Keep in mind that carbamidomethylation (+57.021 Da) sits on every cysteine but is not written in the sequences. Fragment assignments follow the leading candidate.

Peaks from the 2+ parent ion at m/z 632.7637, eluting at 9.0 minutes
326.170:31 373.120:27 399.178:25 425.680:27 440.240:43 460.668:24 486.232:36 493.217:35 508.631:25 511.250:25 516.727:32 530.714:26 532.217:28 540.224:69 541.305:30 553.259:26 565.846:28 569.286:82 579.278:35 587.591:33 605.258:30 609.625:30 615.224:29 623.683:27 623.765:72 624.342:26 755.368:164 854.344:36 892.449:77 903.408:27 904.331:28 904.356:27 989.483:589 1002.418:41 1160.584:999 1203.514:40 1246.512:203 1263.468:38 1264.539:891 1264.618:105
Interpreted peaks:
ion	m/z
y3	440.240
y4	569.286
y5	755.368
y7	989.483
b3	373.120
precursor-H2O 2+	623.765
precursor	1264.539
Sequence: CDPHWEQHR
Confidence in the match: almost certain
Other possibilities: none
Elemental formula: C53H73N19O16S
Precursor mass error: -5.9 ppm
Intensity explained: 45%
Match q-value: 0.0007
Residues the ladder does not order: C1-D2, Q7-R9

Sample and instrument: This one is from Arabidopsis thaliana. Recorded for this sample: material: seedlings; time: 10 days; extract: anti-GFP immunoprecipitation. Proteolytic enzyme: trypsin. Instrument: timsTOF Pro, CID.